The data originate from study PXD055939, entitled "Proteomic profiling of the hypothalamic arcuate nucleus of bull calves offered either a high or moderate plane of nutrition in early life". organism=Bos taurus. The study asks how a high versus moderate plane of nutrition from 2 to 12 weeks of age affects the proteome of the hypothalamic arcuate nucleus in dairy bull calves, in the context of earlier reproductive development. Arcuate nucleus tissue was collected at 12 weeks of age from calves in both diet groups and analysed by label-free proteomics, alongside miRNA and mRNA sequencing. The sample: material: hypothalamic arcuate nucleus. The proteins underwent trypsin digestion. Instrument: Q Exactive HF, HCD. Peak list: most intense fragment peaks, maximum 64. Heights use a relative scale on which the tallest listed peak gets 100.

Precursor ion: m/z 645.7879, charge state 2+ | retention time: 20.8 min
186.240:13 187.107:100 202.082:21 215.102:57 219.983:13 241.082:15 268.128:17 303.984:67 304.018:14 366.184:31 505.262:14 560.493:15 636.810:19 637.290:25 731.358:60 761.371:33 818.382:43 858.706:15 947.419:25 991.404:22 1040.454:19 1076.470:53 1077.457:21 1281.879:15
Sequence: DVEESPETAEGK 90%
PTMs: none
Elemental formula: C52H83N13O25
Bonds covered: 5 of 11
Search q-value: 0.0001
Protein: Protein phosphatase 6 regulatory subunit 3 (PPP6R3, A0A3Q1MMR9)
Location: 838-849
Species: Bos taurus
Observed mass: 1289.561 Da
Stretches of unproven order: D1-V2, P6-E7, T8-K12
Interpreted peaks: 505.262 -> y5; 731.358 -> y7; 366.184 -> y7++; 818.382 -> y8; 947.419 -> y9; 1076.470 -> y10; 215.102 -> b2; 187.107 -> a2